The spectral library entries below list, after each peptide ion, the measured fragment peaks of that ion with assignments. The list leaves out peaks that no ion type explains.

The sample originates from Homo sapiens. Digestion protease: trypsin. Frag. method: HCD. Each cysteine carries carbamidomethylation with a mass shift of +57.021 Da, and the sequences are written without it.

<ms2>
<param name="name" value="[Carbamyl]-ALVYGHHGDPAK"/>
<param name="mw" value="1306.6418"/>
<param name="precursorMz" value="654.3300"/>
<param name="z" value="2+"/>
<mz>129.1022 130.0863 136.0755 141.1024 147.1127 169.0969 200.1402 218.1499 228.1341 275.1247 297.1922 299.2070 310.1144 315.2025 327.2022 447.1734 487.2507 491.2269 540.7638 624.3123 645.3240 761.3680 818.3921 981.4529 993.4533 1080.5171</mz>
<intensity>51 31 19 5 45 12 16 13 99 10 5 6 14 100 34 13 10 16 17 29 11 16 43 85 35 25</intensity>
<annotation>"y1-H2O" "y1-NH3" "Y immonium" "PA-CO internal" "y1" "PA internal" "a2" "y2" "b2" "HH internal" "y3-H2O" "a3" "HGD internal" "y3" "b3" "HHGD internal" "y5" "y9^2" "y10^2" "y6" "parent-H2O^2" "y7" "y8" "y9" "b9" "y10"</annotation>
</ms2>
Estimated probability: 0.90

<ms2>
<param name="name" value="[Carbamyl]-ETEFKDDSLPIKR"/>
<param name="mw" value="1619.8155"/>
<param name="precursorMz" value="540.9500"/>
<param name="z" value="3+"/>
<mz>120.0812 145.0608 173.0555 173.1284 175.1192 183.1123 183.1490 201.1229 203.1017 211.1440 213.0869 231.0978 256.0926 257.1786 274.1037 286.1880 303.2136 385.1358 416.2993 513.3508 713.4645 828.4925 943.5113</mz>
<intensity>25 30 28 9 38 8 13 13 4 12 8 8 35 39 15 4 12 4 12 100 3 4 15</intensity>
<annotation>"F immonium" "a1" "b1" "SL-CO internal" "y1" "SL-H2O internal" "LP-CO internal" "SL internal" "TE-CO internal" "LP internal" "TE-H2O internal" "TE internal" "b2-H2O" "y4^2" "b2" "y2-NH3" "y2" "b3-H2O" "y3" "y4" "y6" "y7" "y8"</annotation>
</ms2>
Estimated probability: 0.90

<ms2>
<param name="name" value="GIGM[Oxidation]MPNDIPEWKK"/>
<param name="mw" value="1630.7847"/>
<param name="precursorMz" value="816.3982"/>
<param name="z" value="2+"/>
<mz>129.1017 130.0866 143.1173 147.1125 205.0633 227.1017 228.1336 275.2058 315.1807 327.1282 375.1672 413.1813 442.2112 461.2846 478.2107 506.2040 541.2785 563.7936 629.3171 687.3803 731.3397 784.3927 800.4633 915.4938 945.4122 1126.5865 1257.6274</mz>
<intensity>8 3 8 6 16 5 8 6 5 7 9 10 20 21 6 8 7 8 8 100 15 17 19 5 9 93 21</intensity>
<annotation>"y1-H2O" "y1-NH3" "a2" "y1" "GM[Oxidation] internal" "PE internal" "b3" "y2" "WK internal" "PND internal" "b4" "PEW internal" "b5-CH4SO" "y3" "a5" "b5" "PEWK internal" "y9^2" "y10^2" "y5" "y12^2" "parent-CH4SO^2" "y6" "y7" "b9" "y9" "y10"</annotation>
</ms2>
Estimated probability: 0.99

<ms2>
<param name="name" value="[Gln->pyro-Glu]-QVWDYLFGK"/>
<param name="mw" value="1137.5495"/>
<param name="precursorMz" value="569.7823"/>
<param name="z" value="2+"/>
<mz>120.0809 129.1022 130.0862 136.0758 147.1128 159.0915 183.1133 186.1240 204.1343 233.1650 251.1030 261.1590 279.0968 302.1131 351.2033 392.1805 397.1867 456.2213 464.2892 512.2117 627.3479 724.3658 742.3749</mz>
<intensity>70 54 31 28 39 100 28 8 61 6 6 6 30 35 67 14 16 7 35 28 33 7 53</intensity>
<annotation>"F immonium" "y1-H2O" "y1-NH3" "Y immonium" "y1" "W immonium" "a2" "y2-H2O" "y2" "LF-CO internal" "DY-CO internal" "LF internal" "DY internal" "WD internal" "y3" "DYL internal" "b3" "y7-NH3^2" "y4" "b4" "y5" "y6-H2O" "y6"</annotation>
</ms2>
Estimated probability: 0.99